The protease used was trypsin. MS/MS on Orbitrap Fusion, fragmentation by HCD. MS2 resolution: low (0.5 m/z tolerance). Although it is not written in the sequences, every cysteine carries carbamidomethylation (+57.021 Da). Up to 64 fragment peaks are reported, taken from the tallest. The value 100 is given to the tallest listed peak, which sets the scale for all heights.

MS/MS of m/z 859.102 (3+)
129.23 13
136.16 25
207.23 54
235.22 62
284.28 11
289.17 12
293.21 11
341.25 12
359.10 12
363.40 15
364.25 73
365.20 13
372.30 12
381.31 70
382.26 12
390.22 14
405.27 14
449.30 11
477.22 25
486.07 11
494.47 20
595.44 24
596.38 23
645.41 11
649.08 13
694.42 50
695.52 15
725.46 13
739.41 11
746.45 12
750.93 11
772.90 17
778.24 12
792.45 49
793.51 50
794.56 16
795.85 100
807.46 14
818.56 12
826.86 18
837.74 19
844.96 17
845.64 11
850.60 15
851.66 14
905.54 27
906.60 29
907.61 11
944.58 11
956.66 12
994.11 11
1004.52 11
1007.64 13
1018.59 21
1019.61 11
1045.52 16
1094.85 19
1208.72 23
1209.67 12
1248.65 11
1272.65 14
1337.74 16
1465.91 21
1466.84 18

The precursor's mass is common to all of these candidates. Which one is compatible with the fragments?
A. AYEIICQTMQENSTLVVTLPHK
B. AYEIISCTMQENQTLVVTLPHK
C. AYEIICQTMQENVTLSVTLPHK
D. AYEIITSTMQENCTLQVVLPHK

A, which is AYEIICQTMQENSTLVVTLPHK. Totals of matched b and y ions: 15 for A, 12 for B, 12 for C and 7 for D.

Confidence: near certain
Fragment annotation:
284.28 y2
381.31 y3
494.47 y4
595.44 y5
694.42 y6
793.51 y7
906.60 y8
1007.64 y9
1094.85 y10
1208.72 y11
1337.74 y12
1465.91 y13
235.22 b2
364.25 b3
477.22 b4
129.23 y1-H2O
207.23 a2
449.30 a4
136.16 immonium Y
365.20 b3+i
382.26 y3+i
695.52 y6+i
794.56 y7+i
907.61 y8+i
1209.67 y11+i
1466.84 y13+i